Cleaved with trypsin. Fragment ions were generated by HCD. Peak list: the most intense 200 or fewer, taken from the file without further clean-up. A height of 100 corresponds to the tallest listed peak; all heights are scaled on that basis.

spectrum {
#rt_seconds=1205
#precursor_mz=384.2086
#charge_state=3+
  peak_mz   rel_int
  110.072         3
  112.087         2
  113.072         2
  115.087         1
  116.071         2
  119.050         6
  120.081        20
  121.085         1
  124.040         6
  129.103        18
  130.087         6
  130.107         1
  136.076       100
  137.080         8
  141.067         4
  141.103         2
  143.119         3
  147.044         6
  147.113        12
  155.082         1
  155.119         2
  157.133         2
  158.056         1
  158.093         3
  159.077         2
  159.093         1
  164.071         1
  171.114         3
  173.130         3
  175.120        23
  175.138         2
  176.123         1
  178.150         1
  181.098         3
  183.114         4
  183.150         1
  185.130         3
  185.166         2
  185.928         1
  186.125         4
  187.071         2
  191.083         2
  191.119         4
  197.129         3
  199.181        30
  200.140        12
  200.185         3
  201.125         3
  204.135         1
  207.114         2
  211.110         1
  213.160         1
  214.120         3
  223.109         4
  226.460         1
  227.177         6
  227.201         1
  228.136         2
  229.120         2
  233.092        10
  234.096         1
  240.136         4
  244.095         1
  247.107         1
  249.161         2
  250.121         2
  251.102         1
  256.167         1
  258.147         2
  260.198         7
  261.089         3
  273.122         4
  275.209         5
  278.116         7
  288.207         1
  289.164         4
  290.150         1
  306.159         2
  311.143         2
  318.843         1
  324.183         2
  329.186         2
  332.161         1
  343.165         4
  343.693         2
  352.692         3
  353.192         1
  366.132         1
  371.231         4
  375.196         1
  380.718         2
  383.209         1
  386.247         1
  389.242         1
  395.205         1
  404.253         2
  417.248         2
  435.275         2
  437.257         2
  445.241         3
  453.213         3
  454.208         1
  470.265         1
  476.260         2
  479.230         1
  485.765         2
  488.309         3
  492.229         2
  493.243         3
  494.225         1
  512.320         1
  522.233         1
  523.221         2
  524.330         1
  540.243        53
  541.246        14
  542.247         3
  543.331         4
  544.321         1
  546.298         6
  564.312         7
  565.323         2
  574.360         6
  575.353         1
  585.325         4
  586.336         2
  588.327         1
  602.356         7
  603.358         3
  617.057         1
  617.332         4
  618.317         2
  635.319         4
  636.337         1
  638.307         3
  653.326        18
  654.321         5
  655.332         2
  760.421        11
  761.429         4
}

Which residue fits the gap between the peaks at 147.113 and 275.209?
The gap is 128.096, which matches lysine (K), residue mass 128.095.

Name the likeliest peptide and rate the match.
YNLGEGLEKK
Confidence: 98%

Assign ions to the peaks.
y(1)-H2O 129.10
y(1)-NH3 130.09
y(1)-H2O iso1 130.11
imm(Y) 136.08
imm(Y) iso1 137.08
y(1) 147.11
internal GEG 244.10
a(2) 250.12
b(2)-NH3 261.09
y(2) 275.21
b(2) 278.12
y(6)-NH3++ 343.69
internal LEK 371.23
y(7)++ 380.72
y(3)-H2O 386.25
y(3) 404.25
y(8)++ 437.26
y(9)-NH3++ 485.77
y(5) 574.36
y(7) 760.42
y(7) iso1 761.43

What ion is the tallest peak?
m/z 136.076 corresponds to imm(Y), i.e. the immonium ion of tyrosine.

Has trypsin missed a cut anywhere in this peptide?
1, namely after K9.

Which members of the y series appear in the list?
y1, y2, y3, y5, y7 and y8.

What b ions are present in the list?
b2.